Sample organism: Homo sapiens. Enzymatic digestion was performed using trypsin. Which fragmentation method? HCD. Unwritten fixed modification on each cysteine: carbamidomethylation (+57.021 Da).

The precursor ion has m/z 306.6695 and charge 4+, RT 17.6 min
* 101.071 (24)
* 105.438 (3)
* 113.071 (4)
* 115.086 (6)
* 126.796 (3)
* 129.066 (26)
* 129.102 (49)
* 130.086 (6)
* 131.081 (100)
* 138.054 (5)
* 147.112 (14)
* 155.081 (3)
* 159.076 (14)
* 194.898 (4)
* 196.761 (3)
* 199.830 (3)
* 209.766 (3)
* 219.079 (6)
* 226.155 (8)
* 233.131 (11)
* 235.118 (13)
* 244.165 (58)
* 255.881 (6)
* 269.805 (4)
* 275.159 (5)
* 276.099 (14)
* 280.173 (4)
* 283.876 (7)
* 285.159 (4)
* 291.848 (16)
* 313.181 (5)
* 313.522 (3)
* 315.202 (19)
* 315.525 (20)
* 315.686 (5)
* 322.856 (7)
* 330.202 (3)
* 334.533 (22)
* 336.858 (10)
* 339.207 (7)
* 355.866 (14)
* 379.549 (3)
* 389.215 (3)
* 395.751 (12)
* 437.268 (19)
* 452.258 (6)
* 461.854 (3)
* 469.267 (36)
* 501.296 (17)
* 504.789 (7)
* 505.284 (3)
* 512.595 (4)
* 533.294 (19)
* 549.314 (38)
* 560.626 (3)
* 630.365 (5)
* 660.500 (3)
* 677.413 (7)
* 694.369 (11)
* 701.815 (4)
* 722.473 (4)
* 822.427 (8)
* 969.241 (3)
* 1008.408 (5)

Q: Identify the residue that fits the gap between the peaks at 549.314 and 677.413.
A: Observed difference: 128.099. Matching residue: lysine (K). Residue mass: 128.095.

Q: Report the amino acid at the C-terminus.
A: Lysine, K.

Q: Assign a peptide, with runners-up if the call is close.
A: SAGAM(ox)LKPHAPK
Confidence: very high, 99%

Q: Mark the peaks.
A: 101.07: internal AG-CO, 129.07: internal AG, 129.10: y1-H2O, 130.09: y1-NH3, 131.08: a2, 147.11: y1, 159.08: b2, 219.08: internal AM(ox), 226.16: y2-H2O, 235.12: internal PH, 244.17: y2, 275.16: y5^2+, 276.10: internal GAM(ox), 313.18: y8^3+, 315.20: y3, 336.86: y9^3+, 339.21: y6^2+, 355.87: y10^3+, 379.55: y11^3+, 395.75: y7^2+, 437.27: y8-CH4SO^2+, 452.26: y4, 469.27: y8^2+, 501.30: y10-CH4SO^2+, 504.79: y9^2+, 533.29: y10^2+, 549.31: y5, 677.41: y6

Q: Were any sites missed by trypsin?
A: The peptide contains none.

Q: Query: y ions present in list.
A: y1, y2, y3, y4, y5, y6, y7, y8, y9, y10 and y11.

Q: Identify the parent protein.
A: Proteasome adapter and scaffold protein ECM29 (ECPAS, Q5VYK3), residues 1284 to 1295.